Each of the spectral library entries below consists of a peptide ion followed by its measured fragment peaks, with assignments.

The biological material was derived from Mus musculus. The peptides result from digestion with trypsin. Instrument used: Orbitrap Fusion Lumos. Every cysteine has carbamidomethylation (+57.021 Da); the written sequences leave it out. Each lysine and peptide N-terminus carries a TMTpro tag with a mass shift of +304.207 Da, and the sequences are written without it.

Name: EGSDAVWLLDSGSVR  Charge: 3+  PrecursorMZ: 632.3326
110.071 8
120.081 15
136.076 7
159.091 77 Imm-W
175.119 16 y1
230.170 12
272.175 10
305.214 14 tag ion
390.303 7
404.283 9
418.240 10 y4
418.298 24
434.257 13 b1
451.320 29
475.320 7
491.315 11
501.335 10
505.273 62 y5
517.366 8
519.346 35
580.362 12
620.299 45 y6
661.384 11
693.337 80 b4
709.416 11
716.462 10
733.383 67 y7
736.379 8 a5
764.374 100 b5
799.499 24
817.510 13
835.447 15 a6
846.467 40 y8
863.442 94 b6
899.570 10
1032.545 32 y9
1049.521 20 b7
1089.639 11
1107.653 10
1245.763 9
Posterior probability: 99%

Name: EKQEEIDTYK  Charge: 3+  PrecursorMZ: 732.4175
110.071 25
136.075 53 Imm-Y
141.101 16
158.092 12
169.096 25
175.118 50
183.148 25
211.143 18
222.156 10
230.169 75
232.175 19
237.122 12
240.133 30
248.193 10
294.180 20
305.213 57 tag ion
311.169 13
321.154 21
323.223 26
337.186 12
362.234 12
374.729 13
377.217 10
388.286 31
395.227 11
434.255 24 b1
451.318 100 y1
497.809 11 b3++
532.338 12
614.380 11 y2
715.374 19
715.427 22 y3
740.908 17 b7++
748.448 22
809.443 10
830.455 10 y4
916.536 17
1307.711 29
1884.974 18
2038.086 21
Posterior probability: 99%

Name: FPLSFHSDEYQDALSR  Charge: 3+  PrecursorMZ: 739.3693
110.071 100 Imm-H
120.080 69 Imm-F
136.075 43 Imm-Y
158.092 12 y1-NH3
159.091 11
175.118 29 y1
183.149 11 int PL-CO
211.144 12 int PL
230.170 39
235.107 12 int SF
305.214 53 tag ion
321.209 11
323.224 44
388.287 16
404.281 12
418.298 22
424.287 19 a1
433.272 12
446.271 55 y4
451.319 74
452.282 100 b1
546.357 17
548.373 27
564.403 21
661.358 14
662.419 22 b3
731.440 20 b4-H2O
749.451 32 b4
852.420 25 y7
868.524 13 a5
878.508 13 b5-H2O
895.483 10
896.518 16 b5
981.462 33 y8
1096.488 28 y9
1183.520 74 y10
1235.636 12 b8
1302.570 15 y11-H2O
1320.579 25 y11
1764.812 13 y15
Posterior probability: 99%